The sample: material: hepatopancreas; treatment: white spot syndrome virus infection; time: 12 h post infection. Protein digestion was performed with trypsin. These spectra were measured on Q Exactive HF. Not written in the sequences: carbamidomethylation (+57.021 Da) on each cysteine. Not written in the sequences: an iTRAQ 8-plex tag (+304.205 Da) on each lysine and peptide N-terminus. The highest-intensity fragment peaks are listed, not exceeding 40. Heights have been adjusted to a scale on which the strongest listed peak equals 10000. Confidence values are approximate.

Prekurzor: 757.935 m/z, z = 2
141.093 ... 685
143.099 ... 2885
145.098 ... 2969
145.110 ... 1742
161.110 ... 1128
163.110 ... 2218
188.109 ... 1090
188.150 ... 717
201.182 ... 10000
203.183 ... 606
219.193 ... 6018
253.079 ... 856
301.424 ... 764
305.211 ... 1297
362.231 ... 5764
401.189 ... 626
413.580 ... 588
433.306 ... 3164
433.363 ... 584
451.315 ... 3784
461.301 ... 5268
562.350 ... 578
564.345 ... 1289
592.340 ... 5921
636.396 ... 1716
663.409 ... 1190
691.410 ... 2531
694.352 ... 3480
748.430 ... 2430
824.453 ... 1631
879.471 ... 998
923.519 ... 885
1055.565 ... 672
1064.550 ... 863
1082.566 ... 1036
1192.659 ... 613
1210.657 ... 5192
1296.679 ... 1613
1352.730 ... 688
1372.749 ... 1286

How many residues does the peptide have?
The peptide has 9 residues.

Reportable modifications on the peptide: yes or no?
No, none to report.

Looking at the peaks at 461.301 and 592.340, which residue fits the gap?
The residue mass of methionine (M) is 131.040, which matches the gap of 131.039.

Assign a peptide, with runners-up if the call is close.
GVMVGMGQK
Reliability: confident, 99%

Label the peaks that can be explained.
305.211,whole tag
362.231,b1
433.306,a2
451.315,y1
461.301,b2
562.350,y2-NH3
564.345,a3
592.340,b3
636.396,y3
663.409,a4
691.410,b4
748.430,b5
824.453,y5
879.471,b6
923.519,y6
1064.550,b8

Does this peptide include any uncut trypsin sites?
Count: 0.

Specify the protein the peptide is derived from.
Cardiac muscle actin (C7M84_001131, A0A3R7N8I3), residues 398 to 406 (shared; other genes: 101).

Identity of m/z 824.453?
m/z 824.453, ion y5, the last 5 residues (GMGQK), charge 1+.